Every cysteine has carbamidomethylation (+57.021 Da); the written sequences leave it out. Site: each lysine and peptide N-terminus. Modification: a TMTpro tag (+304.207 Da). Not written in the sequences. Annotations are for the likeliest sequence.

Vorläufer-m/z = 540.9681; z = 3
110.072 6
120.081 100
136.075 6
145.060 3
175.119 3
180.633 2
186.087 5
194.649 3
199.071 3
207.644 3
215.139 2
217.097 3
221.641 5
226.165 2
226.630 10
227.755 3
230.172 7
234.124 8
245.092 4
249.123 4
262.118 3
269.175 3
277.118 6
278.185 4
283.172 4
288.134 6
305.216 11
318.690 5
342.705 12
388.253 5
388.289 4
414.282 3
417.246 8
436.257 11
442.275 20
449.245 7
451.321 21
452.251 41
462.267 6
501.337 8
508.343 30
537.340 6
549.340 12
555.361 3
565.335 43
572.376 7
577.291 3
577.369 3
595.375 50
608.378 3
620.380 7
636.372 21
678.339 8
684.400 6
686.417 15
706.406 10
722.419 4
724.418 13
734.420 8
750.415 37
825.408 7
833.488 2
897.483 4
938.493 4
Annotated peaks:
ion	m/z
immonium F	120.081
y(3)+	595.375
b(2)+	565.335
b(1)+	452.251
b(4)+	750.415
y(2)+	508.343
b(3)+	636.372
y(1)+	451.321
b(4)-CH4SO+	686.417
y(4)+	724.418
tag ion	305.216
y(4)-H2O+	706.406
b(2)-CH4SO+	501.337
internal NF-CO	234.124
b(3)-CH4SO+	572.376
internal FE	277.118
a(2)+	537.340
internal AN	186.087
a(4)+	722.419
internal FE-CO	249.123
b(5)+	897.483
internal NF	262.118
y(3)-H2O+	577.369
internal SG	145.060
a(3)+	608.378
y(1)++	226.165
b(5)-CH4SO+	833.488
Peptide matches:
- M[Oxidation]LANFESGK (confidence 99%)
Share of listed intensity explained: 68% | Bonds covered: 8 of 8 | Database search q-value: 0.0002 | Protein's organism: Homo sapiens | Measured neutral mass: 1619.882 Da | Residues the ladder does not order: none
Apparently also in the isolation window: HIEIFTDLSSR/3 at m/z 541.30, with y(1)+ 175.119, y(4)+ 462.267, b(2)+ 555.361, y(5)+ 577.291, y(6)+ 678.339, b(3)+ 684.400, y(7)+ 825.408, y(8)+ 938.493

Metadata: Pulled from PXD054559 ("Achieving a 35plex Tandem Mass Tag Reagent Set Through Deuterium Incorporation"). Source species: Homo sapiens. The sample: material: cells. Digestion enzyme: trypsin. Fragmentation was done with HCD.